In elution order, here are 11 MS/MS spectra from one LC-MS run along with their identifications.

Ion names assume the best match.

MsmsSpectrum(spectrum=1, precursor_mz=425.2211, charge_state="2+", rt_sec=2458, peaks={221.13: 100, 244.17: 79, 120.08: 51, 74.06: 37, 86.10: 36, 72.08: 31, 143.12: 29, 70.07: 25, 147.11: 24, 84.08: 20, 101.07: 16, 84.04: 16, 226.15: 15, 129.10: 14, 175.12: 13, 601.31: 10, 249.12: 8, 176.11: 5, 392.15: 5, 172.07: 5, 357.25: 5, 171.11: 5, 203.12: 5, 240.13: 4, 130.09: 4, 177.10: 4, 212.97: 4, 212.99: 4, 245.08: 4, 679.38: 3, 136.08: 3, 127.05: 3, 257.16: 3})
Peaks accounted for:
* 147.11 = y1 +K
* 244.17 = y2 +P
* 357.25 = y3 +L
* 249.12 = b2 +TF
* 129.10 = y1-H2O
* 130.09 = y1-NH3
* 226.15 = y2-H2O
* 74.06 = a1
* 221.13 = a2
* 245.08 = internal ED
* 392.15 = internal FED
* 70.07 = immonium P
* 84.04 = immonium E-H2O
* 84.08 = immonium K-NH3
* 86.10 = immonium L/I
* 120.08 = immonium F
Leading candidate: TFEDLPK (probable)
Formula: C39H60N8O13
Calculated monoisotopic mass: 848.4280 Da
Bonds covered: 4 of 6
Observed mass: 848.428 Da

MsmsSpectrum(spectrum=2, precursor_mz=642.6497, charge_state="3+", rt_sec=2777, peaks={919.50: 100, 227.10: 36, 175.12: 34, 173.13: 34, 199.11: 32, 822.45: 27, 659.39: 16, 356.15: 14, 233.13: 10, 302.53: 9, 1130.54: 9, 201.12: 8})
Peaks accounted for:
* 175.12 = y1 +R
* 659.39 = y6
* 822.45 = y7 +Y
* 919.50 = y8 +P
* 201.12 = b2 +LS
* 173.13 = a2
* 199.11 = internal PE-CO
* 227.10 = internal PE
* 356.15 = internal PEE
Leading candidate: LSPEEAENHPYGNVITR (probable)
Formula: C83H128N24O29
Calculated monoisotopic mass: 1924.9279 Da
Bonds covered: 5 of 16
Observed mass: 1924.927 Da

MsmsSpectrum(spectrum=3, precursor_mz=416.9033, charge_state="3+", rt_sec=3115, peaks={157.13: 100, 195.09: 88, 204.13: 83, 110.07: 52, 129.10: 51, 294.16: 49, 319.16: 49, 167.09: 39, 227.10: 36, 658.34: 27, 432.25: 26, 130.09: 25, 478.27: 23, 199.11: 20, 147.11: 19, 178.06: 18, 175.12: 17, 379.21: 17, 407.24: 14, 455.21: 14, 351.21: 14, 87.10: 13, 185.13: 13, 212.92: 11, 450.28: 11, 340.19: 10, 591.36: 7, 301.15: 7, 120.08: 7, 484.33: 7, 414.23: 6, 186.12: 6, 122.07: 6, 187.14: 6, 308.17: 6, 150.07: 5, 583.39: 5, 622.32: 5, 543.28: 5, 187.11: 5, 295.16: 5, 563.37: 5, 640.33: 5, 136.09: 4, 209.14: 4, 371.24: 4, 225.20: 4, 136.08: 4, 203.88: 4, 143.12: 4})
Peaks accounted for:
* 147.11 = y1 +K
* 371.24 = b3 +RIT
* 186.12 = b3++
* 484.33 = b4 +L
* 478.27 = b9++
* 129.10 = y1-H2O
* 130.09 = y1-NH3
* 543.28 = b10-NH3++
* 120.08 = immonium F
Leading candidate: RITLADDLGFK (probable)
Formula: C56H93N15O17
Calculated monoisotopic mass: 1247.6874 Da
Bonds covered: 4 of 10
Observed mass: 1247.688 Da

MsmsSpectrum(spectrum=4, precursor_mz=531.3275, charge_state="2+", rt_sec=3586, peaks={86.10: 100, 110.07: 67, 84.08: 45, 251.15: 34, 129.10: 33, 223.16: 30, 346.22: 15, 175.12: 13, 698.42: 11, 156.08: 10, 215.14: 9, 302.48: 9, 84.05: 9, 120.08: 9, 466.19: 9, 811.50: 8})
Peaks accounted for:
* 175.12 = y1 +R
* 698.42 = y6
* 811.50 = y7 +I
* 251.15 = b2 +HL
* 346.22 = b3-H2O
* 223.16 = a2
* 84.05 = immonium E-H2O
* 86.10 = immonium L/I
* 110.07 = immonium H
Leading candidate: HLIPALLER (probable)
Formula: C49H84N14O12
Calculated monoisotopic mass: 1060.6393 Da
Bonds covered: 3 of 8
Observed mass: 1060.640 Da

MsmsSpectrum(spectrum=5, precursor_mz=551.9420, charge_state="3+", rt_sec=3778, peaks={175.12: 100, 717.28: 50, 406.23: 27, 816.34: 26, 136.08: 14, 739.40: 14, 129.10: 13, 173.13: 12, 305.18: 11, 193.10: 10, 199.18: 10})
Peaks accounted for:
* 305.18 = y3 +GTK
* 406.23 = y4 +T
* 739.40 = y7 +GYI
* 717.28 = b6
* 816.34 = b7 +V
* 129.10 = y1-H2O
* 136.08 = immonium Y
Leading candidate: DTNRDDVVGYITGTK (probable)
Formula: C69H112N20O27
Calculated monoisotopic mass: 1652.8006 Da
Bonds covered: 5 of 14
Observed mass: 1652.804 Da

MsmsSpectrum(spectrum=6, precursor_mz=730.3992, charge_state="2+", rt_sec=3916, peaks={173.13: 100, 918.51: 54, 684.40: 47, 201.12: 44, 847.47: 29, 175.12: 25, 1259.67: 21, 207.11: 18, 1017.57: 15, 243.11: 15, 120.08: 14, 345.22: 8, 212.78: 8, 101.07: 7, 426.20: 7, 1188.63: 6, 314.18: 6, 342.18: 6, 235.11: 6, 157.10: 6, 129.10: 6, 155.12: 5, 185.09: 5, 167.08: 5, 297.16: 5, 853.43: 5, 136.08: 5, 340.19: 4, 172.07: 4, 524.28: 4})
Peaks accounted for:
* 175.12 = y1 +R
* 345.22 = y3 +VA
* 684.40 = y6 +PLE
* 847.47 = y7 +Y
* 918.51 = y8 +A
* 1017.57 = y9 +V
* 1188.63 = y11 +GN
* 1259.67 = y12 +A
* 201.12 = b2 +TV
* 426.20 = b5-NH3
* 524.28 = b6-H2O
* 173.13 = a2
* 172.07 = internal GN
* 207.11 = internal AY-CO
* 235.11 = internal AY
* 243.11 = internal AGN
* 340.19 = internal PLE
* 342.18 = internal VAGN
* 136.08 = immonium Y
Leading candidate: TVAGNVAYPLEVAR (confident)
Formula: C65H106N18O20
Calculated monoisotopic mass: 1458.7831 Da
Bonds covered: 8 of 13
Observed mass: 1458.784 Da

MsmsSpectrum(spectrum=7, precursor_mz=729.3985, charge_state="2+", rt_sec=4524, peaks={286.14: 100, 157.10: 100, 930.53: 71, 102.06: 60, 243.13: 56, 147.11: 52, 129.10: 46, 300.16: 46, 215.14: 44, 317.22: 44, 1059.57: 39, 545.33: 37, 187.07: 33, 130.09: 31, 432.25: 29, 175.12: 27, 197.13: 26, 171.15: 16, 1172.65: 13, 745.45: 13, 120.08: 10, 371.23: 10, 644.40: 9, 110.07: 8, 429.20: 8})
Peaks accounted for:
* 147.11 = y1 +K
* 317.22 = y3 +GL
* 432.25 = y4 +D
* 545.33 = y5 +L
* 644.40 = y6 +V
* 745.45 = y7 +T
* 930.53 = y9 +GQ
* 1059.57 = y10 +E
* 1172.65 = y11 +L
* 157.10 = b2 +VG
* 286.14 = b3 +E
* 130.09 = y1-NH3
* 129.10 = a2
* 187.07 = internal GE
* 215.14 = internal EL-CO
* 243.13 = internal EL
* 300.16 = internal GEL
* 429.20 = internal GELE
* 102.06 = immonium E
Leading candidate: VGELEGQTVLDGLK (confident)
Formula: C63H108N16O23
Calculated monoisotopic mass: 1456.7773 Da
Bonds covered: 10 of 13
Observed mass: 1456.782 Da

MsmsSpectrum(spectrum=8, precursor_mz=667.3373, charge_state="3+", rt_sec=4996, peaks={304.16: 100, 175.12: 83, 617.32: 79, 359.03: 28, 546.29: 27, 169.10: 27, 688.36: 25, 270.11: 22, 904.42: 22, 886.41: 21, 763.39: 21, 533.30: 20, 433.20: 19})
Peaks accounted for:
* 175.12 = y1 +R
* 304.16 = y2 +E
* 433.20 = y3 +E
* 546.29 = y4 +I
* 617.32 = y5 +A
* 688.36 = y6 +A
Leading candidate: KIGDLYTSFADTAAIEER (probable)
Formula: C88H138N22O31
Calculated monoisotopic mass: 1998.9898 Da
Bonds covered: 6 of 17
Observed mass: 1998.990 Da

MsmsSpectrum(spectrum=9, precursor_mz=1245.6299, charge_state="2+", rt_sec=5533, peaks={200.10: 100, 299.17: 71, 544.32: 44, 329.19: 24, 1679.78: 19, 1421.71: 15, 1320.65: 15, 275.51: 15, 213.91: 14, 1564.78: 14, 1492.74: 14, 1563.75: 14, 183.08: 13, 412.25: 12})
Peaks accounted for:
* 329.19 = y3 +PGR
* 544.32 = y5 +KS
* 1320.65 = y12
* 1421.71 = y13 +T
* 1492.74 = y14 +A
* 1563.75 = y15 +A
* 200.10 = b2 +AQ
* 299.17 = b3 +V
* 412.25 = b4 +L
* 183.08 = b2-NH3
Leading candidate: AQVLADTLDAATGTFLENDKSPGR (probable)
Formula: C106H172N30O39
Calculated monoisotopic mass: 2489.2398 Da
Bonds covered: 9 of 23
Observed mass: 2489.245 Da

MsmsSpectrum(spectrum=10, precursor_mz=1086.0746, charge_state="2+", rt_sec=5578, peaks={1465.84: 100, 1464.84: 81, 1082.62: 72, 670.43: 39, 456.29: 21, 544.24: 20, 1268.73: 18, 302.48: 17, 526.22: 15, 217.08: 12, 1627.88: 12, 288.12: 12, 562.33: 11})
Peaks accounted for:
* 456.29 = y4
* 670.43 = y6 +TI
* 1082.62 = y10
* 1268.73 = y12 +SV
* 1464.84 = y14 +PV
* 1627.88 = y15 +Y
* 217.08 = b2 +TD
* 288.12 = b3 +A
* 544.24 = b7
* 526.22 = b7-H2O
* 1465.84 = y14 isotope
Leading candidate: TDAAGGAYPVSVPVTDTIPALR (probable)
Formula: C96H155N25O32
Calculated monoisotopic mass: 2170.1270 Da
Bonds covered: 8 of 21
Observed mass: 2170.135 Da

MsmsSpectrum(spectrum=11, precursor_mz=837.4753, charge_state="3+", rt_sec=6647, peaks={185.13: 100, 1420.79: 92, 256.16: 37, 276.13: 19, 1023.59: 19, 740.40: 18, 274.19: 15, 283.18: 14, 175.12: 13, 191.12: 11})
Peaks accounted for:
* 175.12 = y1 +R
* 274.19 = y2 +V
* 740.40 = y6
* 1023.59 = y9 +GLL
* 1420.79 = y13
* 185.13 = b2 +IA
* 256.16 = b3 +A
* 276.13 = internal AFG
* 283.18 = internal PGK
Leading candidate: IAAFGAFVSLLPGKDGLLHISEVR (probable)
Formula: C117H188N30O31
Calculated monoisotopic mass: 2509.4057 Da
Bonds covered: 7 of 23
Observed mass: 2509.404 Da

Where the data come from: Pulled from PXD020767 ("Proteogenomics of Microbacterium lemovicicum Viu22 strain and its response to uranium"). The sample material stems from Microbacterium sp. LEw-1055. Recorded for this sample: strain: Viu22. Proteins were proteolysed with trypsin. The instrument was Q Exactive HF.